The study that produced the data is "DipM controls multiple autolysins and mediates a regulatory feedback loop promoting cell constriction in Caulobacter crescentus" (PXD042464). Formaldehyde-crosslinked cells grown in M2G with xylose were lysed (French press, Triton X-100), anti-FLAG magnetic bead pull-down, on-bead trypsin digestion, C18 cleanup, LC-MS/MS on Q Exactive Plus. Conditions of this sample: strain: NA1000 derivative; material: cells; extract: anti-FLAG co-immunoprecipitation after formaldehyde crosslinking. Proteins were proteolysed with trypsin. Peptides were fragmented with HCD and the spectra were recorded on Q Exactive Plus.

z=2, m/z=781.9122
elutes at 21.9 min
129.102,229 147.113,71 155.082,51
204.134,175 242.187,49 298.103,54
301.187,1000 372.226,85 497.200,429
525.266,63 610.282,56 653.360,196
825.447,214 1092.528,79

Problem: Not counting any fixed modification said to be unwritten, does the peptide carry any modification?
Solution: Yes, it is modified: cyclisation to pyroglutamate on the N-terminus.

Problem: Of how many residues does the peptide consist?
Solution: It contains 16 residues.

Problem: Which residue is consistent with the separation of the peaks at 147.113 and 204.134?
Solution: Gap of 57.021 observed, consistent with residue mass 57.021 for glycine (G).

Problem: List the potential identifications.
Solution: [Gln->pyro-Glu]-QAEQGLKPGAEVAPGK
Posterior probability: 0.99

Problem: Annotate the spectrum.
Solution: y1 at 147.113, y2 at 204.134, y3 at 301.187, y4 at 372.226, y9 at 825.447, b5 at 497.200, b6 at 610.282, b11 at 1092.528, y1-H2O at 129.102, y7-H2O at 653.360, a2 at 155.082, int. LK at 242.187, int. PGAEVA at 525.266

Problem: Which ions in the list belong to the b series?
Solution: b5, b6 and b11.

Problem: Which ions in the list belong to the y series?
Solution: y1, y2, y3, y4 and y9.

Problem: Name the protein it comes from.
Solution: Uncharacterized protein (CCNA_03970, A0A0H3IWJ9), residues 30 to 45.